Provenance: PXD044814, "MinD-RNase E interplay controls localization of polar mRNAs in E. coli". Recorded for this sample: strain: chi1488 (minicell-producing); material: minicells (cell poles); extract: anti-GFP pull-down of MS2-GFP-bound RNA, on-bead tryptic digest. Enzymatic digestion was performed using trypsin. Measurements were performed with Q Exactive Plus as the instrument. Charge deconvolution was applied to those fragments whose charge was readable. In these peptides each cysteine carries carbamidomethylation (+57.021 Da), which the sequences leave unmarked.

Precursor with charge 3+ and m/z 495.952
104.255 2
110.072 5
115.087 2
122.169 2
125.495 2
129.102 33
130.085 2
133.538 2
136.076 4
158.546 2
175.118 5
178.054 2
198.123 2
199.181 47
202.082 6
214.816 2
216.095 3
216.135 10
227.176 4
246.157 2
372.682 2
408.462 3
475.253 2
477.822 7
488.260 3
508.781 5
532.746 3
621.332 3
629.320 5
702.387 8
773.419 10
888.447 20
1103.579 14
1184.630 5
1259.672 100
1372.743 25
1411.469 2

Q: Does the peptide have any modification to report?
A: Nope.

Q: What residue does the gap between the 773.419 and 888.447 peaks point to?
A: For a gap of 115.028, the match is aspartate (D), with residue mass 115.027.

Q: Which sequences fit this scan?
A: {"IIGVSKDAAGNTALR": "99%"}

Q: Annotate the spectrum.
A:
* 175.118 = y1
* 198.123 = int SK-H2O
* 199.181 = a2
* 216.095 = int NT
* 216.135 = int SK
* 227.176 = b2
* 508.781 = y10 2+
* 621.332 = y13-H2O 2+
* 702.387 = y7
* 773.419 = y8
* 888.447 = y9
* 1103.579 = y11
* 1184.630 = y12-H2O
* 1259.672 = y13
* 1372.743 = y14

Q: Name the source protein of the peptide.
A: Glycine dehydrogenase (decarboxylating) (gcvP, Q8XD33), residues 301 to 315.

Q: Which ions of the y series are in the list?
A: y1, y7, y8, y9, y10, y11, y13 and y14.